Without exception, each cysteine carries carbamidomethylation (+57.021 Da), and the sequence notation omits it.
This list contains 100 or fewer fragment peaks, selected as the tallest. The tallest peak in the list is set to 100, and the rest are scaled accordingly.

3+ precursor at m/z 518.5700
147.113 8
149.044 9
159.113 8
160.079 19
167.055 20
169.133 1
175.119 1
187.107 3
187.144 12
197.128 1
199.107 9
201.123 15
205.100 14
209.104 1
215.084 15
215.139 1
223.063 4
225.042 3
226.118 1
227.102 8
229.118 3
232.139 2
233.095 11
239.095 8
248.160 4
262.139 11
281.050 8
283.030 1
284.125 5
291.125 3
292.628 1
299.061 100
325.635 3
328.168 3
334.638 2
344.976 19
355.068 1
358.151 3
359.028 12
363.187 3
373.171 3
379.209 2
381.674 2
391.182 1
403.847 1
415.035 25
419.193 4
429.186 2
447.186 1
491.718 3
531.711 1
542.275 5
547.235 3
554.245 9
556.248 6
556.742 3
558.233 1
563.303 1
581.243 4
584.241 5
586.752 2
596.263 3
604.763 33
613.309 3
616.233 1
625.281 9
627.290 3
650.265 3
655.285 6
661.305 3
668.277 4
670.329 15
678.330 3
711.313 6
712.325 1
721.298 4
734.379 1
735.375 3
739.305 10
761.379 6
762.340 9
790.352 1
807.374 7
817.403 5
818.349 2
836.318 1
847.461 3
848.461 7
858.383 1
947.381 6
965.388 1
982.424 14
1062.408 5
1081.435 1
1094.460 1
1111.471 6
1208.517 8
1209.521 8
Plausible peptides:
#1 MTLPEGYHAYEDK (0.99)
Bonds covered: 10 of 12; Protein match: Thiol:disulfide interchange protein (B9G79_03125, A0A1Z3ND41); Position in protein: 108-120
Ion assignments: 147.113: y1, 205.100: a2, 215.084: b2-H2O, 233.095: b2, 262.139: y2, 284.125: internal PEG, 328.168: b3-H2O, 358.151: internal GYH, 373.171: y3-H2O, 381.674: y6(2+), 391.182: y3, 429.186: internal GYHA, 447.186: internal PEGY, 491.718: y8(2+), 547.235: y9-H2O(2+), 554.245: y4, 584.241: internal PEGYH, 604.763: y10(2+), 625.281: y5, 655.285: internal PEGYHA, 661.305: y11(2+), 762.340: y6, 982.424: y8, 1111.471: y9, 1208.517: y10, 1209.521: y10 iso1

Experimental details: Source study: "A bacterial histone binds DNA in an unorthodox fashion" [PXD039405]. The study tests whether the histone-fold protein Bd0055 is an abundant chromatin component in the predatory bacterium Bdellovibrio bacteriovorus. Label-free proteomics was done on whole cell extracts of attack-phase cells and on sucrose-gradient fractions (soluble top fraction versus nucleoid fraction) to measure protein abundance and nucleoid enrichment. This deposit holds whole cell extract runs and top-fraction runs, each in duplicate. The sample: organism: Bdellovibrio bacteriovorus; material: cells; extract: whole cell extract; method: Q Exactive, HCD, 120 min gradient. The proteins had been digested by trypsin. Ion dissociation was performed by HCD.